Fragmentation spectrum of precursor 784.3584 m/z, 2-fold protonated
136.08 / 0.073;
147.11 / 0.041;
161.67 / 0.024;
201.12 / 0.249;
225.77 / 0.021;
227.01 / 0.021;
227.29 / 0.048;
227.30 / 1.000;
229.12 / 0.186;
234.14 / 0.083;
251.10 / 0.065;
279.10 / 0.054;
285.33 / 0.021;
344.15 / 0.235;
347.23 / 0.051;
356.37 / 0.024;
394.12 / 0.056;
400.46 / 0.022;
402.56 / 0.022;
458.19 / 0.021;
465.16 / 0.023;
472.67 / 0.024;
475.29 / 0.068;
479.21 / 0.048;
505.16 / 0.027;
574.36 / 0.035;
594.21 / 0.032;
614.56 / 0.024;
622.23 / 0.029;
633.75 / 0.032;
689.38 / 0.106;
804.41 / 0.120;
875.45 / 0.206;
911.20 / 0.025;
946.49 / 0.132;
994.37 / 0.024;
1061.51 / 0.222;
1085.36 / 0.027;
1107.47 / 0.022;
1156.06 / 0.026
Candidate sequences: {"VEDYDAADDVQLSK": "almost certain"}
Modifications: none; Molecular formula: C66H102N16O28; Calculated mass: 1566.7049 Da; Share of listed intensity explained: 58%; Bond coverage: 12 of 13; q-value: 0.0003; Source protein: Basal cell adhesion molecule (BCAM, P50895); Location: 339-352; Taxon: Homo sapiens; Measured neutral mass: 1566.702 Da
Peak annotations:
- imm. Y, 136.08
- y1, 147.11
- a2, 201.12
- b2, 229.12
- y2, 234.14
- internal DY-CO, 251.10
- internal DY, 279.10
- b3, 344.15
- y3, 347.23
- internal DYD, 394.12
- internal DDVQ, 458.19
- internal DYDA, 465.16
- y4, 475.29
- y5, 574.36
- b5, 622.23
- y6, 689.38
- y7, 804.41
- y8, 875.45
- y9, 946.49
- b9, 994.37
- y10, 1061.51

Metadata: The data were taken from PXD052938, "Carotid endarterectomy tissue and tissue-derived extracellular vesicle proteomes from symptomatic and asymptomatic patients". The sample was obtained from Homo sapiens. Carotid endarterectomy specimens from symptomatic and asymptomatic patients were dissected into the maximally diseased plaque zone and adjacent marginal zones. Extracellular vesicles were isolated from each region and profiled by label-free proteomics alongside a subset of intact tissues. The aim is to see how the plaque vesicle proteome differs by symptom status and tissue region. The peptides result from digestion with trypsin. Tandem mass spectra were obtained on Orbitrap Exploris 480 by means of HCD fragmentation.